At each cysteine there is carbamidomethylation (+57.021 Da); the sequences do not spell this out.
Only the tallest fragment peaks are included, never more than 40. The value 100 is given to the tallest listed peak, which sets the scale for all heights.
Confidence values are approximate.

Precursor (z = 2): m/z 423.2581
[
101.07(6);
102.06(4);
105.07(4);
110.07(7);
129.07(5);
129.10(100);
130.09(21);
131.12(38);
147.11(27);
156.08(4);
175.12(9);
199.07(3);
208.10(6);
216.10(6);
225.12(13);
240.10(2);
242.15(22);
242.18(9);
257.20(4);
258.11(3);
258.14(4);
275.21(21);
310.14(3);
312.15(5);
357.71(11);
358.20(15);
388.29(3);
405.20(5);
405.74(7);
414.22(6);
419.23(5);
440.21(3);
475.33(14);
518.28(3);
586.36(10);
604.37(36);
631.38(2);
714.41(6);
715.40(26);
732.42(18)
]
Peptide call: LQESLKK (0.99)
Formula: C37H68N10O12
Monoisotopic mass: 844.5018 Da
Precursor error: -0.2 ppm
Bond coverage: 6 of 6
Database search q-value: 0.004
Precursor neutral mass: 844.502 Da
Residues the ladder does not order: none
Ion assignments: 129.10 -> y1-H2O; 604.37 -> y5; 147.11 -> y1; 715.40 -> y6-NH3; 242.15 -> b2; 275.21 -> y2; 130.09 -> y1-NH3; 732.42 -> y6; 358.20 -> y6-NH3++; 475.33 -> y4; 225.12 -> b2-NH3; 357.71 -> y6-H2O++; 586.36 -> y5-H2O; 242.18 -> internal LK; 714.41 -> y6-H2O; 101.07 -> imm. Q; 102.06 -> imm. E; 257.20 -> y2-H2O; 258.11 -> internal QE; 440.21 -> b4-H2O; 388.29 -> y3; 240.10 -> internal QE-H2O

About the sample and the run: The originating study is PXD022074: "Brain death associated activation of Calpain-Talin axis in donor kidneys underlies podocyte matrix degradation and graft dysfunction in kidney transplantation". Sample: Homo sapiens. Sample conditions: run type: fraction series; material: kidney cortex biopsy, pooled; fraction: gel slice 08. Enzyme used for proteolysis: trypsin. The experiment used Q Exactive HF as its mass spectrometer.